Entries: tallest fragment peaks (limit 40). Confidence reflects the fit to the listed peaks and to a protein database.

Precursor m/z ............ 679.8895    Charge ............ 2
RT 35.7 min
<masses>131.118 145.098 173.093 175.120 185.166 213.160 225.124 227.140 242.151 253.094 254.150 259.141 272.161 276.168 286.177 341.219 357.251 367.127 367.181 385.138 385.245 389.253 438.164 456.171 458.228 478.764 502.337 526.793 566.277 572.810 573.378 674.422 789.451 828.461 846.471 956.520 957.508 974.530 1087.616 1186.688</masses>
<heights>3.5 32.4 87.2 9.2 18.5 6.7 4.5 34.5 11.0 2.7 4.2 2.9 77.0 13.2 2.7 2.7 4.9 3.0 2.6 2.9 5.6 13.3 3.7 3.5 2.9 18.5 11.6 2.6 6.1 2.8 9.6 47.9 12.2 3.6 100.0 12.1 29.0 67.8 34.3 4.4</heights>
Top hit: TAVIQGDTALITR
Est. probability: 99%
Modifications: none; Theoretical neutral mass: 1357.7565 Da; Precursor error: +5.8 ppm; Explained intensity: 90%; Bond coverage: 11 of 12; Protein match: Putative hydrolase DDAH2 (DDAH2, O95865); Organism: Homo sapiens; Observed mass: 1357.764 Da; Order not shown by the fragments: T1-A2
Peaks accounted for:
- y1, 175.120
- y2, 276.168
- y3, 389.253
- y4, 502.337
- y5, 573.378
- y6, 674.422
- y7, 789.451
- y8, 846.471
- y9, 974.530
- y10, 1087.616
- y11, 1186.688
- b2, 173.093
- b3, 272.161
- b4, 385.245
- y2-17, 259.141
- y8-18, 828.461
- y9-18, 956.520
- y9-17, 957.508
- y9-18^2, 478.764
- b3-18, 254.150
- a2, 145.098
- a4, 357.251
- int(VI-28), 185.166
- int(VI), 213.160
- int(IQ), 242.151
- int(TAL), 286.177
- int(VIQ), 341.219

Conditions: Sample source (organism): Homo sapiens. The experiment used HCD for fragmentation.